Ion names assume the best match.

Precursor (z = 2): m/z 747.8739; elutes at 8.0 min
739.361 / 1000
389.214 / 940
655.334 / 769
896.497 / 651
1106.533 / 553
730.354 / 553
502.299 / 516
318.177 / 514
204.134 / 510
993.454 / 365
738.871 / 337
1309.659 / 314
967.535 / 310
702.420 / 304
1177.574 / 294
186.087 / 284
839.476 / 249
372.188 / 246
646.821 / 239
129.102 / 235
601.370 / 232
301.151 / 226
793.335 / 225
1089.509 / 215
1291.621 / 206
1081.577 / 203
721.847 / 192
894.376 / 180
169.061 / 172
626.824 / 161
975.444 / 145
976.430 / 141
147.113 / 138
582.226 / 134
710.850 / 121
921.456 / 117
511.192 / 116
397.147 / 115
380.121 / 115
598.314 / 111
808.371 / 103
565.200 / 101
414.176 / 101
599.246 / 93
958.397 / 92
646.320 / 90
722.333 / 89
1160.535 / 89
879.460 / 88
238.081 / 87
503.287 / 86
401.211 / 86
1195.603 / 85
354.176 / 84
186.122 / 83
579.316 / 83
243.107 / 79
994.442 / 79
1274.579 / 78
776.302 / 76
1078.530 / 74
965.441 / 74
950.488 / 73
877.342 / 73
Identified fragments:
m/z 147.113: y1
m/z 204.134: y2
m/z 318.177: y3
m/z 389.214: y4
m/z 502.299: y5
m/z 601.370: y6
m/z 702.420: y7
m/z 839.476: y8
m/z 896.497: y9
m/z 967.535: y10
m/z 1081.577: y11
m/z 1195.603: y12
m/z 598.314: y12++
m/z 626.824: y13++
m/z 1309.659: y14
m/z 655.334: y14++
m/z 186.087: b2
m/z 243.107: b3
m/z 414.176: b5
m/z 599.246: b7
m/z 793.335: b9
m/z 894.376: b10
m/z 993.454: b11
m/z 1106.533: b12
m/z 1177.574: b13
m/z 1291.621: b14
m/z 646.320: b14++
m/z 129.102: y1-H2O
m/z 186.122: y2-H2O
m/z 301.151: y3-NH3
m/z 372.188: y4-NH3
m/z 879.460: y9-NH3
m/z 646.821: y14-NH3++
m/z 710.850: y15-NH3++
m/z 169.061: b2-NH3
m/z 397.147: b5-NH3
m/z 511.192: b6-NH3
m/z 582.226: b7-NH3
m/z 776.302: b9-NH3
m/z 975.444: b11-H2O
m/z 976.430: b11-NH3
m/z 1089.509: b12-NH3
m/z 1160.535: b13-NH3
m/z 1274.579: b14-NH3
m/z 738.871: p-H2O++
m/z 739.361: p-NH3++
Interpretation: GQGGNNAGHTVIANGK
Reliability: 99%
Molecular formula: C60H99N23O22
Theoretical neutral mass: 1493.7335 Da
Precursor mass error: -0.2 ppm
Matched intensity: 85%
Protein: Adenylosuccinate synthetase (purA, B2UPQ6)
Protein positions: 32-47
Observed mass: 1493.733 Da
Residues whose order the peaks leave open: G1-Q2

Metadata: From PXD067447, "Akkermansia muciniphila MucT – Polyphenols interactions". Material from Akkermansia muciniphila ATCC BAA-835 was analysed. Sample conditions: strain: MucT (ATCC BAA-835); material: cells; medium: basal medium; treatment: vehicle control; time: 21 h. The digest was prepared with trypsin. The instrument in this experiment was Orbitrap Exploris 480; ions were fragmented by HCD.